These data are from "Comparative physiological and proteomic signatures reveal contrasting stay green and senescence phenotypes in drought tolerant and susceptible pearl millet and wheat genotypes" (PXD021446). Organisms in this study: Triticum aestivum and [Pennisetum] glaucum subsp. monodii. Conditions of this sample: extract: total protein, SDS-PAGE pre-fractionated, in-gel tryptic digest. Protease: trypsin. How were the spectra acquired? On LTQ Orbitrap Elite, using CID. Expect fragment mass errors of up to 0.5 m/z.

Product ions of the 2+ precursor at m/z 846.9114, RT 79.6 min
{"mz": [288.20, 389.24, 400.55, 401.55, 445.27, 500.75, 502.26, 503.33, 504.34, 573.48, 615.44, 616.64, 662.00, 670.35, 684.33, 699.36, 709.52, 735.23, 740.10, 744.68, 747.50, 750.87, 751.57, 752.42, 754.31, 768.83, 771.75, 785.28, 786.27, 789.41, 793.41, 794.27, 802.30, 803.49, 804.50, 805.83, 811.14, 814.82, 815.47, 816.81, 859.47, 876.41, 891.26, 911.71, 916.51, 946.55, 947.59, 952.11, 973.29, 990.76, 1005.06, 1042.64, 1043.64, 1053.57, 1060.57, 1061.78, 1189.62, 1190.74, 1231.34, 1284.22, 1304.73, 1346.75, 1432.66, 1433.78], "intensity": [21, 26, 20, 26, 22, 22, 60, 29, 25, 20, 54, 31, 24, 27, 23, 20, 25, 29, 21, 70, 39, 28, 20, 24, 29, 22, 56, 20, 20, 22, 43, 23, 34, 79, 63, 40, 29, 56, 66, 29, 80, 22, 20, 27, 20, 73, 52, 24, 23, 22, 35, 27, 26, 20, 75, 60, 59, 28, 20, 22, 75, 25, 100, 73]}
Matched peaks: 288.20 (y2); 389.24 (b4); 502.26 (y4); 615.44 (y5); 859.47 (y7); 946.55 (y8); 947.59 (y8 iso1); 1060.57 (y9); 1189.62 (y10); 1190.74 (y10 iso1); 1304.73 (y11); 1432.66 (y13); 1433.78 (y13 iso1)
Proposed peptides:
1. LM(ox)GADENSDELTILR, very high
Modified residues: oxidation on M2
Chemical formula: C69H117N19O28S
Calculated mass: 1691.8036 Da
Error: +2.7 ppm
Share of listed intensity explained: 33%
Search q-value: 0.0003
Measured neutral mass: 1691.808 Da
Residues the ladder does not order: L1-M2, G3-A4, D9-E10, T12-I13, L14-R15